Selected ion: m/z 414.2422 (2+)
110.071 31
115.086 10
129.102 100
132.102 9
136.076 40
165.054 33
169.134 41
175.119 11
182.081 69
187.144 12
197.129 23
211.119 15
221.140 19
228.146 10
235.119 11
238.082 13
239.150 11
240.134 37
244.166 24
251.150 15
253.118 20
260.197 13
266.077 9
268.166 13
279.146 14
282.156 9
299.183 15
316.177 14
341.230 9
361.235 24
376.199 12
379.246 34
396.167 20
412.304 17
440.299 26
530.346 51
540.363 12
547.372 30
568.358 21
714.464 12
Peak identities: y1 182.08, y2 253.12, b3 379.25, b3-H2O 361.24, PVA internal 268.17, H immonium 110.07, Y immonium 136.08
Likeliest peptide: KIHPVAY
Certainty: 90%
Next best: nothing close
PTMs: none
Precursor error: -0.3 ppm
Intensity explained: 25%
Organism: Caenorhabditis elegans

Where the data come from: Taxonomy: Caenorhabditis elegans. Conditions of this sample: strain: syp-4::ha(ie29); gfp::cosa-1(meIs8); genotype: HA-tagged SYP-4, GFP-tagged COSA-1; material: meiotic nuclei from germline; time: young adult (48 hours after L1); medium: peptone-enriched nematode growth medium with E. coli OP50; treatment: bait: anti-HA antibody (SYP-4::HA); extract: anti-HA immunoprecipitation, in-gel digestion. Proteolytic enzyme: chymotrypsin.